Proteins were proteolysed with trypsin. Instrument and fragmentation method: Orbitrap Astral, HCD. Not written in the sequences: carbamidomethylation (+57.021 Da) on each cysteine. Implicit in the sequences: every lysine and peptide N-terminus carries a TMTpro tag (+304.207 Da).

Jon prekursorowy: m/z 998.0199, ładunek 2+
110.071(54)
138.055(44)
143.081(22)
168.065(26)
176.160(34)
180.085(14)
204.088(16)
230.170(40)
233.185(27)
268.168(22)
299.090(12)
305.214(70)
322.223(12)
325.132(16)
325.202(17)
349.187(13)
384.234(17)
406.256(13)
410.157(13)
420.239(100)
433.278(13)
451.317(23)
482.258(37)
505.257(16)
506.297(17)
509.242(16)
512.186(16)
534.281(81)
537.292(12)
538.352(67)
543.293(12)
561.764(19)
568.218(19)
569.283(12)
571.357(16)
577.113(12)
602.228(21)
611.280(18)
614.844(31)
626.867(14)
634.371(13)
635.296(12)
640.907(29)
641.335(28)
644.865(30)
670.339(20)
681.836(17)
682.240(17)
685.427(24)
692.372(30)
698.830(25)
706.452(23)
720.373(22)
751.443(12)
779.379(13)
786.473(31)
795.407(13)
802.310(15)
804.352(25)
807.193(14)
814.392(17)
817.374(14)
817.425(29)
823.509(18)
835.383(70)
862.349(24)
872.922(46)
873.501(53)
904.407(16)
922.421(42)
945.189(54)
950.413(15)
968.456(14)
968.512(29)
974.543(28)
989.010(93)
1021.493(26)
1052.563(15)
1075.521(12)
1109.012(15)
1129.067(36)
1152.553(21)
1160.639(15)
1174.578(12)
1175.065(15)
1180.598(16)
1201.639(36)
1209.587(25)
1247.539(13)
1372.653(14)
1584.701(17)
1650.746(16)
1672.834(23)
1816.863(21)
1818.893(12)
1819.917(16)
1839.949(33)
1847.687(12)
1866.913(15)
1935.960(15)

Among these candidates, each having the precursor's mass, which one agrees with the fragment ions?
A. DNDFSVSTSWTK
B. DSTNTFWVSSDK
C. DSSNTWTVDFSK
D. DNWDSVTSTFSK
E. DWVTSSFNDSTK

D: DNWDSVTSTFSK.

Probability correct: 99%
Fragment annotation:
- y1, 451.32
- y2, 538.35
- y3, 685.43
- y4, 786.47
- y5, 873.50
- y6, 974.54
- y8, 1160.64
- b1, 420.24
- b2, 534.28
- b3, 720.37
- b4, 835.38
- b5, 922.42
- b6, 1021.49
- b8, 1209.59
- b4-H2O, 817.37
- b5-H2O, 904.41
- a2, 506.30
- a3, 692.37
- p-H2O(2+), 989.01
- tag ion, 305.21